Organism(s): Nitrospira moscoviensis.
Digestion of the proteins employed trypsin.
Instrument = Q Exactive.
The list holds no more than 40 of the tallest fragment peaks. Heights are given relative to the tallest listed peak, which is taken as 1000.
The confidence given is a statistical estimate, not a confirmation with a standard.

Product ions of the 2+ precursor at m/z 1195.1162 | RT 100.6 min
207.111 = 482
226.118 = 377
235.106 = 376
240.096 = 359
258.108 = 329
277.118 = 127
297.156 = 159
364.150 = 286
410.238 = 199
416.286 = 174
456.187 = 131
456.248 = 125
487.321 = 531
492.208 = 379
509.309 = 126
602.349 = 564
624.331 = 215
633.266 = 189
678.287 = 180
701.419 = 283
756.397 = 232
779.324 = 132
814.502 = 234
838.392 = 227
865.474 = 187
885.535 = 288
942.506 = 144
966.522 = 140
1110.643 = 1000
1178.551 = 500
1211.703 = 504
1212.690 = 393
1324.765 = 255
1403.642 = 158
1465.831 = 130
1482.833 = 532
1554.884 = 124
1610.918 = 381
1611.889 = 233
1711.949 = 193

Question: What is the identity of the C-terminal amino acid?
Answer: K, lysine.

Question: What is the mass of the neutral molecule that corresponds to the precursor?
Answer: Multiplying (m/z − 1.00728) by 2 gives a neutral mass of 2388.218 Da.

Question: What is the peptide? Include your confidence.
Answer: SFEQWTGAGTITPQALVDAGLVK (very high, 99%)

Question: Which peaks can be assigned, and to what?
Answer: [(416.286, "y4"), (487.321, "y5"), (602.349, "y6"), (701.419, "y7"), (814.502, "y8"), (885.535, "y9"), (1110.643, "y11"), (1211.703, "y12"), (1324.765, "y13"), (1482.833, "y15"), (1610.918, "y17"), (1711.949, "y18"), (235.106, "b2"), (364.150, "b3"), (492.208, "b4"), (678.287, "b5"), (779.324, "b6"), (1178.551, "b11"), (1465.831, "y15-NH3"), (207.111, "a2"), (226.118, "internal-PQ"), (240.096, "internal-EQ-H2O"), (258.108, "internal-EQ"), (277.118, "internal-FE"), (297.156, "internal-PQA"), (410.238, "internal-PQAL"), (509.309, "internal-PQALV"), (624.331, "internal-PQALVD")]

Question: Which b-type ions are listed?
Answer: b2, b3, b4, b5, b6 and b11.

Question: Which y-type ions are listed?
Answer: y4, y5, y6, y7, y8, y9, y11, y12, y13, y15, y17 and y18.